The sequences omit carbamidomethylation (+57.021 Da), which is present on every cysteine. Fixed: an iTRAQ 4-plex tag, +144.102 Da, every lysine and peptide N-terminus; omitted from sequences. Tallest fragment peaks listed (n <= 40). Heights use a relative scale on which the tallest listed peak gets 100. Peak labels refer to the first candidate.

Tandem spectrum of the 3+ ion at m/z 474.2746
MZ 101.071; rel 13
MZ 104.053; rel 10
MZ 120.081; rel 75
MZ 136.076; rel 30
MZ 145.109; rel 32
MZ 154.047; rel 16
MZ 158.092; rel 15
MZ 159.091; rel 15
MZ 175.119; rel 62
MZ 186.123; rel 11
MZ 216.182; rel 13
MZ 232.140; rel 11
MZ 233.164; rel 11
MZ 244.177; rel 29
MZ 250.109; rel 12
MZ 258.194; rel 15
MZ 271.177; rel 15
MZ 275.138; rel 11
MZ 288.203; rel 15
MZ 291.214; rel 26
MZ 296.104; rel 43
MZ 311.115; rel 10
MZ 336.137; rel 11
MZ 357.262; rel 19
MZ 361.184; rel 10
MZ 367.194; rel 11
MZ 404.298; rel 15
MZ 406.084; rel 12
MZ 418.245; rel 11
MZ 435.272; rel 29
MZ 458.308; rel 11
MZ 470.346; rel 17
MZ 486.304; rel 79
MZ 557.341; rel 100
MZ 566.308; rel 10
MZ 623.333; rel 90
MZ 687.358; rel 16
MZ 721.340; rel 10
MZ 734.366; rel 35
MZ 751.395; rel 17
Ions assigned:
y1 175.12
y2 288.20
y3 435.27
y4 566.31
y5 623.33
y6 751.40
b1 244.18
b2 357.26
b3 486.30
b4 557.34
y1-NH3 158.09
y2-NH3 271.18
y3-NH3 418.25
y6-NH3 734.37
a1 216.18
a3 458.31
int GMF 336.14
imm Q 101.07
imm M 104.05
imm F 120.08
tag ion 145.11
First choice: VIEALQGMFIR, probability 99%
Chemical formula: C62[13C]3H109N16[15N]O16S
Error: -0.7 ppm
Intensity explained: 70%
Cleavages seen: 10 of 10
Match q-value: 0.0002
Source protein: HECT-type E3 ubiquitin transferase (Herc1, E9PZP8)
Residues: 607-617
Species: Mus musculus
Order not fixed by the main ion series: none

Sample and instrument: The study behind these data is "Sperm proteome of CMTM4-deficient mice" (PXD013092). This one is from Mus musculus. Conditions of this sample: material: sperm; itraq mix: Cmtm4 knockout and wild type. The protease used was trypsin. Acquired on Q Exactive.